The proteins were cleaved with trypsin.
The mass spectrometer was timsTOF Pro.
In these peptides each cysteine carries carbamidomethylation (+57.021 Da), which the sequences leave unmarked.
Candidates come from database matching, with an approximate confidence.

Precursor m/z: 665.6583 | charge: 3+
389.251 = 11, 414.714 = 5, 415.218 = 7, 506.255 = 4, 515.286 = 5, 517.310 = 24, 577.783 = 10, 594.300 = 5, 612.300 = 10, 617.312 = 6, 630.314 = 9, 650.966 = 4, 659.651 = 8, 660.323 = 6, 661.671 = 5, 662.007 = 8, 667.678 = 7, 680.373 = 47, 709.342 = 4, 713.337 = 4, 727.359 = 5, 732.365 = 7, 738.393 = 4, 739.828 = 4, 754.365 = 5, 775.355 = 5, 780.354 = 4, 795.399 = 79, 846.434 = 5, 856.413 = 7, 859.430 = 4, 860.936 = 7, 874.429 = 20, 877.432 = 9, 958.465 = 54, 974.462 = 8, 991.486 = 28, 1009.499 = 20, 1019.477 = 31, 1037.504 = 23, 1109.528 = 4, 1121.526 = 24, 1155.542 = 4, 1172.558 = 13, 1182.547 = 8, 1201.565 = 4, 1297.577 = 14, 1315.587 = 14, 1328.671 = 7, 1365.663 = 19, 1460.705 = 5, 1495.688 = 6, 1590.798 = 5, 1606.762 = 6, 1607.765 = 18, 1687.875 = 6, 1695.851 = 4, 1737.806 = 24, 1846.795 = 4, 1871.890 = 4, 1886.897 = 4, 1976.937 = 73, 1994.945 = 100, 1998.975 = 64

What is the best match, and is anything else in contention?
{"EKEKDPFYYDYQTLR": "99%"}

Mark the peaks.
389.251 y3
515.286 b4
517.310 y4
612.300 b5-18
630.314 b5
659.651 p-18^3
680.373 y5
727.359 b6
739.828 b11^2
795.399 y6
846.434 a7
856.413 b7-18
874.429 b7
958.465 y7
1009.499 a8
1019.477 b8-18
1037.504 b8
1121.526 y8
1182.547 b9-18
1297.577 b10-18
1315.587 b10
1737.806 y13
1994.945 p

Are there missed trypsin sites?
Missed cleavage count: 2; located after K2 and K4.

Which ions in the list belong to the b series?
b4, b5, b6, b7, b8, b10 and b11.